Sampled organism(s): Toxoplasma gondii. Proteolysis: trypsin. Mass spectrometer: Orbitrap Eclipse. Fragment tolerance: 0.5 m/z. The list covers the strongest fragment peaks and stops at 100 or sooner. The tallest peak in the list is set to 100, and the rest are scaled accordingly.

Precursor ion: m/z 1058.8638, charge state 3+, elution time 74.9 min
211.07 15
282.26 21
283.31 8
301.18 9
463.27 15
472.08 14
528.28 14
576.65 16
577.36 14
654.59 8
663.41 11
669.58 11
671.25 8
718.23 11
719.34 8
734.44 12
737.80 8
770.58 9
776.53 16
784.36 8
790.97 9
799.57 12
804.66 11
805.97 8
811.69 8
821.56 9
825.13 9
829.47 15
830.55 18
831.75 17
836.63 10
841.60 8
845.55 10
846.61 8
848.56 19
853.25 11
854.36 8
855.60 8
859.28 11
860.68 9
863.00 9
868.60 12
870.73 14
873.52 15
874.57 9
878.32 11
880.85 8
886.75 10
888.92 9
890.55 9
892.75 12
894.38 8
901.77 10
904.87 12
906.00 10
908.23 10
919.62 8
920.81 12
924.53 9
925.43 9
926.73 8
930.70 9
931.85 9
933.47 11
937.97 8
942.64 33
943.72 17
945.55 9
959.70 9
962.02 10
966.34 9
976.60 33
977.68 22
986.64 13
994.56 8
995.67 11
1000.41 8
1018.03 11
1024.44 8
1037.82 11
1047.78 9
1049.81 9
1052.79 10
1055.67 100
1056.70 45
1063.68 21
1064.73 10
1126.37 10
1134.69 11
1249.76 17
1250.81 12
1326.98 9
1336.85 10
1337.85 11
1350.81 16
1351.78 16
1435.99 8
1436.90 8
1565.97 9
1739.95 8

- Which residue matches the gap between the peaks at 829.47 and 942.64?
  The observed gap, 113.17, agrees with the residue mass of leucine or isoleucine (L/I), 113.08.

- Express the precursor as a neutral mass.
  Multiplying (m/z − 1.00728) by 3 gives a neutral mass of 3173.570 Da.

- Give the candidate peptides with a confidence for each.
  HYTPTASALLPLAVSSSQTDASGANASLSASAK, 0.90

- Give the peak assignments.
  [(301.18, "b2"), (463.27, "y5"), (472.08, "b9++"), (663.41, "y7"), (671.25, "b6"), (734.44, "y8"), (829.47, "b8"), (830.55, "y9-H2O"), (848.56, "y9"), (870.73, "y19++"), (919.62, "y10"), (924.53, "b9-H2O"), (942.64, "b9"), (943.72, "b9 iso1"), (976.60, "y11"), (977.68, "y11 iso1"), (1047.78, "b21-H2O++"), (1055.67, "b10"), (1063.68, "y12"), (1064.73, "y12 iso1"), (1134.69, "y13"), (1249.76, "y14"), (1250.81, "y14 iso1"), (1336.85, "b13"), (1350.81, "y15"), (1351.78, "y15 iso1"), (1565.97, "y17"), (1739.95, "y19")]

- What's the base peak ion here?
  m/z: 1055.67 | Ion: b10 | Description: the first 10 residues (HYTPTASALL), charge 1+

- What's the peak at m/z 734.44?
  The signal at m/z 734.44 corresponds to y8, namely the last 8 residues (ASLSASAK), charge 1+.

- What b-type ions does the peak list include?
  b2, b6, b8, b9, b10 and b13.

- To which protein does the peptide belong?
  Proteophosphoglycan PPG1 (PPG1, A0A125YQC7), residues 1133 to 1165.